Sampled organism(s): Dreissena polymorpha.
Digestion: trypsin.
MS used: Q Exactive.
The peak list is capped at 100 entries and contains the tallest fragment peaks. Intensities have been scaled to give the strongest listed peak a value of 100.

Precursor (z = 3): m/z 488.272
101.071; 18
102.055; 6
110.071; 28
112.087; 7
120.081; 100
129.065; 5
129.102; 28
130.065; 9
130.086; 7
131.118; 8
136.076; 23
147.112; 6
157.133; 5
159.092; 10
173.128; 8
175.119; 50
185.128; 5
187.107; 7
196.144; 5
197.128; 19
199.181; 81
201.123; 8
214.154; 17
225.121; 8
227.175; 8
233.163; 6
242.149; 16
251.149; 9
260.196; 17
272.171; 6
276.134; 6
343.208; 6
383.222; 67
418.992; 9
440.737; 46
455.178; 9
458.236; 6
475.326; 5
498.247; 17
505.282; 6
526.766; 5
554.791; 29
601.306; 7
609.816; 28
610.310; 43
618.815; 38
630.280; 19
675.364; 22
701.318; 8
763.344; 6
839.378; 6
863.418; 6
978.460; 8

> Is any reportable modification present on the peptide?
No, none to report.

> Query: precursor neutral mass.
Result 1461.794 Da; calc: (m/z − 1.00728) × 3.

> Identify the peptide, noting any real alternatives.
IIQLDDFISSRR
Certainty: 0.99

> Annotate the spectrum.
{"y1": 175.12, "y4": 505.28, "y6++": 383.22, "y7++": 440.74, "y8++": 498.25, "y9++": 554.79, "y10++": 618.82, "y11++": 675.36, "b2": 227.18, "y8-NH3": 978.46, "y10-H2O++": 609.82, "y10-NH3++": 610.31, "a2": 199.18, "int IS-CO": 173.13, "int IS": 201.12, "int IQ-CO": 214.15, "int IQ": 242.15, "immonium Q": 101.07, "immonium R-NH3": 112.09, "immonium F": 120.08}

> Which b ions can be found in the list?
b2.

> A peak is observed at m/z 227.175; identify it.
The ion b2 gives the peak at m/z 227.175; it corresponds to the first 2 residues (II), charge 1+.